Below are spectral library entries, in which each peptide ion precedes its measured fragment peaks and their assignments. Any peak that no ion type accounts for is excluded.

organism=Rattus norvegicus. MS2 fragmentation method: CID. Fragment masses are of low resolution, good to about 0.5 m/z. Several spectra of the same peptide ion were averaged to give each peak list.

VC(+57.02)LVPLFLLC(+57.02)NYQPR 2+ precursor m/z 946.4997
1621.60/20.9 "b13 isotope"
1620.60/30.2 "b13"
1493.50/7.3 "b12 isotope"
1492.50/12.6 "b12"
1421.70/62.6 "y11 isotope"
1420.70/100.0 "y11"
1215.50/5.8 "b10"
1210.60/9.8 "y9"
1063.50/11.7 "y8"
1055.40/9.9 "b9"
924.60/7.4 "b8-H2O"
838.40/7.7 "y6 isotope"
837.40/20.3 "y6"
829.40/6.5 "b7"
710.80/8.0 "y11++"
677.40/10.0 "y5"
472.20/14.0 "b4"
400.30/7.9 "y3"
373.20/14.8 "b3"
Match confidence: 99%

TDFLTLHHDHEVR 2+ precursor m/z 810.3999
1446.50/3.3 "b12 isotope"
1445.40/4.5 "b12"
1347.40/7.8 "b11 isotope"
1346.40/12.5 "b11"
1144.40/3.8 "y9 isotope"
1143.50/5.4 "y9"
1081.30/12.4 "b9 isotope"
1080.30/20.7 "b9"
1043.40/3.9 "y8 isotope"
1042.40/8.7 "y8"
966.40/3.3 "b8 isotope"
965.30/5.2 "b8"
930.40/13.5 "y7 isotope"
929.30/28.6 "y7"
829.30/3.2 "b7 isotope"
828.30/7.8 "b7"
802.10/13.5 "prec-NH3++"
801.60/42.8 "prec-H2O++"
793.30/16.4 "y6 isotope"
792.40/37.3 "y6"
702.60/100.0 "y11++"
673.30/3.9 "b6-H2O"
656.30/4.9 "y5 isotope"
655.30/11.7 "y5"
572.50/9.8 "y9++"
560.10/3.4 "b5-H2O"
541.30/8.9 "y4 isotope"
540.30/38.9 "y4"
274.30/8.1 "y2"
Match confidence: 99%

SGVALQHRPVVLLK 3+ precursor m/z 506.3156
715.40/5.0 "y13++"
686.10/19.9 "b13++"
668.50/11.3 "y6"
637.60/100.0 "y11++"
629.50/13.4 "b12++"
602.10/30.7 "y10++"
545.60/13.0 "y9++"
481.30/10.1 "y8++"
477.50/11.7 "y13+++"
474.10/5.0 "b9++"
458.50/24.2 "y12+++"
425.40/19.7 "b8++ or y11+++"
Match confidence: 99%

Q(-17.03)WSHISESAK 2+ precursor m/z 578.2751
858.40/6.7 "y8"
852.50/8.2 "b7 isotope"
851.40/18.8 "b7"
833.30/9.9 "b7-H2O"
722.30/6.7 "b6"
636.30/16.4 "b5 isotope"
635.30/56.3 "b5"
634.40/44.7 "y6"
569.20/51.8 "prec-H2O++"
521.30/100.0 "y5"
504.30/9.6 "b4-H2O or y5-NH3"
503.20/5.3 "y5-H2O"
494.30/20.1 "a4"
434.30/8.4 "y4"
429.90/22.9 "y8++"
386.30/32.4 "y7++"
305.30/26.0 "y3"
Match confidence: 99%

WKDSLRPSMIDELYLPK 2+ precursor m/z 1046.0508
1848.80/49.1 "b15 isotope"
1847.80/71.0 "b15"
1819.80/6.3 "a15"
1735.90/10.7 "b14 isotope"
1734.80/17.6 "b14"
1571.70/9.6 "b13"
1459.60/5.7 "b12 isotope"
1458.70/10.8 "b12"
1330.70/20.6 "b11 isotope"
1329.60/48.1 "b11"
1306.60/5.9 "y11 isotope"
1305.60/12.4 "y11"
1214.50/6.2 "b10"
1037.00/5.3 "prec-H2O++"
973.10/11.4 "b16++"
924.70/100.0 "b15++"
889.10/8.9 "y15++"
868.20/30.8 "b14++"
831.70/35.9 "y14++"
786.50/27.1 "b6 or b13++"
763.50/5.3 "y6 isotope"
762.50/22.2 "y6"
Match confidence: 99%